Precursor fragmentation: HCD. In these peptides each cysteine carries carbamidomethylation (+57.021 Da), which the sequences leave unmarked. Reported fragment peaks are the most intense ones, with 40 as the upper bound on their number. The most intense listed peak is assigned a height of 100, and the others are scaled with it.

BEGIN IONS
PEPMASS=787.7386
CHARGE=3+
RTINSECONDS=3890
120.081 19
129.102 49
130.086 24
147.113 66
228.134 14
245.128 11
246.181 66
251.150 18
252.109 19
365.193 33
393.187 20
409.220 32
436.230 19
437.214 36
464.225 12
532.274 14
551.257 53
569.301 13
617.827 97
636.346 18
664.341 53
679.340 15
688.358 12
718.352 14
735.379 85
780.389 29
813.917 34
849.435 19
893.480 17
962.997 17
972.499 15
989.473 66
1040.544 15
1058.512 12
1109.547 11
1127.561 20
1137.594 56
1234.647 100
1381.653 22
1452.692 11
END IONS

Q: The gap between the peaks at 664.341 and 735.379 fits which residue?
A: The gap equals 71.038 and corresponds to alanine (A), which has a residue mass of 71.037.

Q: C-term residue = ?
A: Residue: lysine (K).

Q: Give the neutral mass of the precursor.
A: It comes to 2360.194 Da, via (m/z − 1.00728) × 3.

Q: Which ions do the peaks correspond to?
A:
120.08,imm. F
129.10,y1-H2O
130.09,y1-NH3
147.11,y1
228.13,internal NL
245.13,internal PF
246.18,y2
251.15,internal LH
252.11,internal HN
365.19,internal LHN
393.19,internal PGTH
409.22,a4
436.23,internal HNLA
437.21,b4
532.27,y5
551.26,b5
569.30,y10^2
617.83,y11^2
636.35,a6
664.34,b6
679.34,y6
718.35,b7-NH3
735.38,b7
780.39,y7
813.92,y15^2
849.44,y16^2
893.48,y8
963.00,y18^2
972.50,b18^2
1040.54,y9
1058.51,b20^2
1109.55,b11-H2O
1127.56,b11
1137.59,y10
1234.65,y11

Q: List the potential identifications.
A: ADLHNLAPGTHPPFLTFNGDVK
Conf.: very strong, 99%